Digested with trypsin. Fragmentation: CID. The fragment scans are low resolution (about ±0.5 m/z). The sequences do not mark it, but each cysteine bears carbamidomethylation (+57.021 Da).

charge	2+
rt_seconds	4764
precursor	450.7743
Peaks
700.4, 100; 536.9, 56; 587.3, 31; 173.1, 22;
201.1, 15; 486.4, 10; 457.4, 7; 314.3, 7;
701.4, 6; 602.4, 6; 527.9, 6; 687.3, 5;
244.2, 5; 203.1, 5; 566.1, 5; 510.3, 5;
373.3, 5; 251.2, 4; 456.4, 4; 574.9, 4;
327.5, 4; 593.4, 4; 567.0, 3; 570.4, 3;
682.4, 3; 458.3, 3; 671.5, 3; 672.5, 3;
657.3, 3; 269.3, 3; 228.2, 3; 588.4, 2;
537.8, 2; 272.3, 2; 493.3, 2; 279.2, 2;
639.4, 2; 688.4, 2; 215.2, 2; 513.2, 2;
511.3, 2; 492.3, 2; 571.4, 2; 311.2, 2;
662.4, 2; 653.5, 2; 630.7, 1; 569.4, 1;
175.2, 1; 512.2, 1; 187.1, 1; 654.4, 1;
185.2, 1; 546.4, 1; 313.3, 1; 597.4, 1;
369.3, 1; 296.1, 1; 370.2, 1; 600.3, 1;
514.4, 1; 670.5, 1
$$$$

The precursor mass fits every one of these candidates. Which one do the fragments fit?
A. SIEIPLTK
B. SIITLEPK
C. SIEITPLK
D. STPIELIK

B

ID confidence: 99%
Annotated peaks: [(244.2, "y2"), (373.3, "y3"), (486.4, "y4"), (587.3, "y5"), (700.4, "y6"), (201.1, "b2"), (314.3, "b3"), (657.3, "b6"), (570.4, "y5-NH3"), (682.4, "y6-H2O"), (510.3, "b5-H2O"), (173.1, "a2"), (511.3, "b5-H2O isotope"), (588.4, "y5 isotope"), (701.4, "y6 isotope")]